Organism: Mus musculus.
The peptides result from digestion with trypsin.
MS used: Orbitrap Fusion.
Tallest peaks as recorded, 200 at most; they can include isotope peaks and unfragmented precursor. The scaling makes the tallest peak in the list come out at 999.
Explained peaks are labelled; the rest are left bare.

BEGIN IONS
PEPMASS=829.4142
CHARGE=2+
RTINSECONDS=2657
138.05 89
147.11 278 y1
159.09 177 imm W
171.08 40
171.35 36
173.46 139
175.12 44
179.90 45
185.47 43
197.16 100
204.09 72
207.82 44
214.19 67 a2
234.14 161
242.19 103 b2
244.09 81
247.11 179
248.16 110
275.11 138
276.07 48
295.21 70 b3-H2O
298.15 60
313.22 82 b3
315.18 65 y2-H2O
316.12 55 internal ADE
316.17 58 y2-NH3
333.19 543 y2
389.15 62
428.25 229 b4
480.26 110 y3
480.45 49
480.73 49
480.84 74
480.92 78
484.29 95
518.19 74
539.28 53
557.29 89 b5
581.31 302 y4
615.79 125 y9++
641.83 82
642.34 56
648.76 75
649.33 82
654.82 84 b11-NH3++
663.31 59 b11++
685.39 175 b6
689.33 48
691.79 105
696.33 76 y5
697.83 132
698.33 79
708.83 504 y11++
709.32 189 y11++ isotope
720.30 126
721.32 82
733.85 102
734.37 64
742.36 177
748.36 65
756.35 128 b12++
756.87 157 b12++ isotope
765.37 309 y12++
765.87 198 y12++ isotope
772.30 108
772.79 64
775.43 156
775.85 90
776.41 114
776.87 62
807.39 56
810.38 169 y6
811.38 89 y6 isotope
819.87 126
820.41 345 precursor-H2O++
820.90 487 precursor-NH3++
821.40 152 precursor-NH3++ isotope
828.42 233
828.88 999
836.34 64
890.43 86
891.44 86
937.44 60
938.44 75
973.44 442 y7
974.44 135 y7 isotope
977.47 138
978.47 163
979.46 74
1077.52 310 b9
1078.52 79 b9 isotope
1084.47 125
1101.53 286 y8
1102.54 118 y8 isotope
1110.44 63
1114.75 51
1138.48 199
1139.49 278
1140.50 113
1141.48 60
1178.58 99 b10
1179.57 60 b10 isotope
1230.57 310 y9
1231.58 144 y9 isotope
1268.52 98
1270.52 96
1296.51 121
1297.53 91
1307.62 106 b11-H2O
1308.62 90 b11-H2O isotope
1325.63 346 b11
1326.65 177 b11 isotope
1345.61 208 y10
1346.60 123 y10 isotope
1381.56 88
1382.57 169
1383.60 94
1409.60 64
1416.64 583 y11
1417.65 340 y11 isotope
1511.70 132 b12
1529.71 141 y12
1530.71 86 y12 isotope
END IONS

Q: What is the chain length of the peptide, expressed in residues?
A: The peptide is 13 residues long.

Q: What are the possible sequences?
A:
#1 KIADEKYNDTFWK (very strong, 99%)

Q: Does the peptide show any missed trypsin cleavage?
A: n = 2; after K1 and K6.

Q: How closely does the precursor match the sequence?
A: The error is -0.6 ppm relative to the theoretical m/z of 829.4147.

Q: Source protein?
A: Endoplasmin (Hsp90b1, P08113), residues 474 to 486.